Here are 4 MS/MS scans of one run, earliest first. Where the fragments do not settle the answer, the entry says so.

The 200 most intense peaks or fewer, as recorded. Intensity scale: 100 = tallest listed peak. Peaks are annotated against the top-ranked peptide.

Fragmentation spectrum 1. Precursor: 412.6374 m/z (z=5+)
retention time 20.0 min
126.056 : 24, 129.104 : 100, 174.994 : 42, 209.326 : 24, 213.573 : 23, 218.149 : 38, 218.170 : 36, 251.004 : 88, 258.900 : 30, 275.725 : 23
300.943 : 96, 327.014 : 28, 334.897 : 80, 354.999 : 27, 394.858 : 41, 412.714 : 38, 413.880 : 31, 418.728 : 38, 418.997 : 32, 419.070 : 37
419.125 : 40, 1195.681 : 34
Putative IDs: not identified

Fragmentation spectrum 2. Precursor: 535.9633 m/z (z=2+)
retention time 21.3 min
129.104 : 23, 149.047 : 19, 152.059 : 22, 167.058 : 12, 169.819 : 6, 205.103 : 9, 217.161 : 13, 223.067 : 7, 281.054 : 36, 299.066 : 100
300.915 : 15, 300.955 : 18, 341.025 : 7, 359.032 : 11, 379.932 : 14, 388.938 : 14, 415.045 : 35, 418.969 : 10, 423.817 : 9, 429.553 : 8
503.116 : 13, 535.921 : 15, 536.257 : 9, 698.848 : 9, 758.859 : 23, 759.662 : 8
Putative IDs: unidentified

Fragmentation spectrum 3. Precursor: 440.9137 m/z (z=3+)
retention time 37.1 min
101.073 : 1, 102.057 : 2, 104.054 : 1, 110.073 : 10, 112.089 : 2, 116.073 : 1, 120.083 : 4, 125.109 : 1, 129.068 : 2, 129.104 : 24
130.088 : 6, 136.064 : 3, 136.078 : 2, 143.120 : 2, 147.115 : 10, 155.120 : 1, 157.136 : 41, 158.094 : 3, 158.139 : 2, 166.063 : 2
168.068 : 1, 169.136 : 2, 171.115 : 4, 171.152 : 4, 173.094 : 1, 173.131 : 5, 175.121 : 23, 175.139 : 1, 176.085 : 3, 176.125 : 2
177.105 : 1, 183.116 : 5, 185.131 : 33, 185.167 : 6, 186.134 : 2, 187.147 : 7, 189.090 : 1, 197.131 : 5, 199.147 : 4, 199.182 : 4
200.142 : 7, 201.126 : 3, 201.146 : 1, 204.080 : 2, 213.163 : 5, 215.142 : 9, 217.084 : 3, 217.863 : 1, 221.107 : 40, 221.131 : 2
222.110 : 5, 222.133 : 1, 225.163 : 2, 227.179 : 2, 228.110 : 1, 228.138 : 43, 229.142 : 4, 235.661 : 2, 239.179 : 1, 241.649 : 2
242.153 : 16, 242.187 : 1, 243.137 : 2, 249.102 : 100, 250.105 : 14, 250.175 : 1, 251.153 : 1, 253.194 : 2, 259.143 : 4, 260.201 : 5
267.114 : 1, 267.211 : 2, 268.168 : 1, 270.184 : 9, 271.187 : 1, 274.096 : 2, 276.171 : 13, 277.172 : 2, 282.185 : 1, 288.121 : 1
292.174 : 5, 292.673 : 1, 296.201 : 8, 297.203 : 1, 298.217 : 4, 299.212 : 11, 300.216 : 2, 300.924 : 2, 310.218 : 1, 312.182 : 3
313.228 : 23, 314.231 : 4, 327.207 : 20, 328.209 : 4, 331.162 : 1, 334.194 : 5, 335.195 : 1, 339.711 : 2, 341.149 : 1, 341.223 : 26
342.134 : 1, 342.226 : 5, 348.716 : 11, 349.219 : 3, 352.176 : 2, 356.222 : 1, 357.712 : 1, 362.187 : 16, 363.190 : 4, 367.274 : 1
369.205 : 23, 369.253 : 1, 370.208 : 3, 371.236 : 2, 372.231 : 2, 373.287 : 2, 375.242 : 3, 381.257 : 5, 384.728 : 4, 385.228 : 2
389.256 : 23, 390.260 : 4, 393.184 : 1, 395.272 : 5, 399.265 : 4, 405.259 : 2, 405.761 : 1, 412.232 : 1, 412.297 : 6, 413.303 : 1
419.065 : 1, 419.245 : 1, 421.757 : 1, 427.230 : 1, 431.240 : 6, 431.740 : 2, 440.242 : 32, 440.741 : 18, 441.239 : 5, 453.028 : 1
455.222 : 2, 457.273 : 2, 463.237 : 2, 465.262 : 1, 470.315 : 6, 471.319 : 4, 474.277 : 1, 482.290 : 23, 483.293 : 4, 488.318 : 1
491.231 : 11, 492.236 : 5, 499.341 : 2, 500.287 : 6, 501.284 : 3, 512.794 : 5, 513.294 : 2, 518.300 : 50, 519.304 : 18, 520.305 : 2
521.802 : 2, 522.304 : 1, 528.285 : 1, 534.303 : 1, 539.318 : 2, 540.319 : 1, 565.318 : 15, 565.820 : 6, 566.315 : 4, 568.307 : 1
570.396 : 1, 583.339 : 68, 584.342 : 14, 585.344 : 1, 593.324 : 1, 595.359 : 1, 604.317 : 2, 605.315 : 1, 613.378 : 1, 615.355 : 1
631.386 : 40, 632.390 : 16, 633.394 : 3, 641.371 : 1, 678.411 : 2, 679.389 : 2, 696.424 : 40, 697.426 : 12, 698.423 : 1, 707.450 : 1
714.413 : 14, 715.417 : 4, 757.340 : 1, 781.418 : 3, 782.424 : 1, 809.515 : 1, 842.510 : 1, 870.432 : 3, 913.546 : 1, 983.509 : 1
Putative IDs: unidentified

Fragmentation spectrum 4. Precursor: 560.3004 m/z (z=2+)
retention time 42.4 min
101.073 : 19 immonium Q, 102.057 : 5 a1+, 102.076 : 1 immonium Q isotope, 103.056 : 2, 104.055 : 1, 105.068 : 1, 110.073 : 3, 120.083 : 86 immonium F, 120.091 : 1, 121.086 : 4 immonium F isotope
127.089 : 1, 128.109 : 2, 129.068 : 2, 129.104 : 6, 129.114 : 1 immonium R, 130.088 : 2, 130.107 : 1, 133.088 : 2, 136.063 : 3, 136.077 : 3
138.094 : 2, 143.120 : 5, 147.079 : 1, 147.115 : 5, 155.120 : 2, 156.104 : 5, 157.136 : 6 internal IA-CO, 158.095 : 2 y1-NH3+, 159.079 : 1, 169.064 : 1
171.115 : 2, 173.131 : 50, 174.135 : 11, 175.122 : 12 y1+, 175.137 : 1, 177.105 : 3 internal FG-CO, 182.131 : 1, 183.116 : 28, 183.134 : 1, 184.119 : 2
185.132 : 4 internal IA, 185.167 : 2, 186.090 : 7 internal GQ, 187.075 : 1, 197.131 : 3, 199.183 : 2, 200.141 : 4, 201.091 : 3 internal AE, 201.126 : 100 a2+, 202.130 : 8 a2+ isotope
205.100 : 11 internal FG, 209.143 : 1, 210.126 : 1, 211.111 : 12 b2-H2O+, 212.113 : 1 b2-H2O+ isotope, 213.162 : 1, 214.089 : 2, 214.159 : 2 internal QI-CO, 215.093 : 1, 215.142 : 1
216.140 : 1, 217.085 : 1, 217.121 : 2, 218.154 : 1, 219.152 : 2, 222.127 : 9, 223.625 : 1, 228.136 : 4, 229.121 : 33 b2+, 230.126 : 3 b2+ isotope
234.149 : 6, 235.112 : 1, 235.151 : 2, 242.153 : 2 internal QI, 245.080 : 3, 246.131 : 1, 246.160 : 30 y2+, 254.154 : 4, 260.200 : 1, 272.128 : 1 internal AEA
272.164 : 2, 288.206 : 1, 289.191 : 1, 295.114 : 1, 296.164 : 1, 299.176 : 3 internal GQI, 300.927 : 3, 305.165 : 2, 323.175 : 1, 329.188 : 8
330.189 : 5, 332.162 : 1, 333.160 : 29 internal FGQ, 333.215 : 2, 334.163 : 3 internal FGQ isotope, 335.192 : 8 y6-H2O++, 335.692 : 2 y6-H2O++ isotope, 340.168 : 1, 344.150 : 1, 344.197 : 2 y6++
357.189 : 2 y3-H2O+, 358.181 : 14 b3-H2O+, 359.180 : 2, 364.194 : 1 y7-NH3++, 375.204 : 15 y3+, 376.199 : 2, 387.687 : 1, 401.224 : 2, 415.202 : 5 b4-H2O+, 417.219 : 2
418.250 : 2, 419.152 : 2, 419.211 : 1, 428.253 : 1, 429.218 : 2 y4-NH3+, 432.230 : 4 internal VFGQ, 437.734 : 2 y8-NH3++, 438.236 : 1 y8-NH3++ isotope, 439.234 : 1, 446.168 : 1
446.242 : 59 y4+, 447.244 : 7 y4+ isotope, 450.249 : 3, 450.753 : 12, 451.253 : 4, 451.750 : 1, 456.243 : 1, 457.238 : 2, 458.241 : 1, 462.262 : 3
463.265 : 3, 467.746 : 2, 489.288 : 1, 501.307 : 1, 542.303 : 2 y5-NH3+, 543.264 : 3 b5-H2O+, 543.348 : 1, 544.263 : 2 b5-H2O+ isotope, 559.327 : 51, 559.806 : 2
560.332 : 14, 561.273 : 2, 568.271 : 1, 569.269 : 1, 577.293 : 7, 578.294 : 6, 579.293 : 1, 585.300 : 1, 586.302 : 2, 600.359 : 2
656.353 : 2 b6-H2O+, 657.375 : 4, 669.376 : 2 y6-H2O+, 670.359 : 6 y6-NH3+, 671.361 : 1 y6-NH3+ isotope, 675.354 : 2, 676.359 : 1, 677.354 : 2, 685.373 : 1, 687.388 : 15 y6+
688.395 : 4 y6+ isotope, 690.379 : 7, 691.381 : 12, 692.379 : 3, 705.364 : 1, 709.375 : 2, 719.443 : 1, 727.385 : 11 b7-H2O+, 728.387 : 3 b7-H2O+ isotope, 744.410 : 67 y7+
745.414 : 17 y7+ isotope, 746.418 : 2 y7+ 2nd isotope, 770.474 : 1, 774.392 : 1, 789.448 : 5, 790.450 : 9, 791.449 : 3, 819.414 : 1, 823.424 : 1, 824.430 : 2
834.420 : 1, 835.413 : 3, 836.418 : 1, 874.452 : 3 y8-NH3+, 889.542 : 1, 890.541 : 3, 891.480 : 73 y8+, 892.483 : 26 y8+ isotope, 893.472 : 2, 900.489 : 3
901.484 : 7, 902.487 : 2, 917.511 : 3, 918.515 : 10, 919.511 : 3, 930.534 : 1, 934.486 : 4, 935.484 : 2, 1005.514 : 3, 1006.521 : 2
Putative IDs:
1) EVFGQIAEAR (98%)
Mods: none; Intensity explained: 60%; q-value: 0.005; Taxon: Brochothrix thermosphacta; Stretches of unproven order: E1-V2, Q5-I6

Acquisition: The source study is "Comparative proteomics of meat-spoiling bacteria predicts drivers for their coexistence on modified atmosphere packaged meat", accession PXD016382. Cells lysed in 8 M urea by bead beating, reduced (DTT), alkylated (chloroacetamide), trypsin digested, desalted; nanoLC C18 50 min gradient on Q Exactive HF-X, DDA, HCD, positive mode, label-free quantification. The sample: material: bacterial cells; medium: meat simulation medium; time: exponential growth phase. Protease used: trypsin. For these measurements the instrument was Q Exactive HF-X and fragmentation was done by HCD.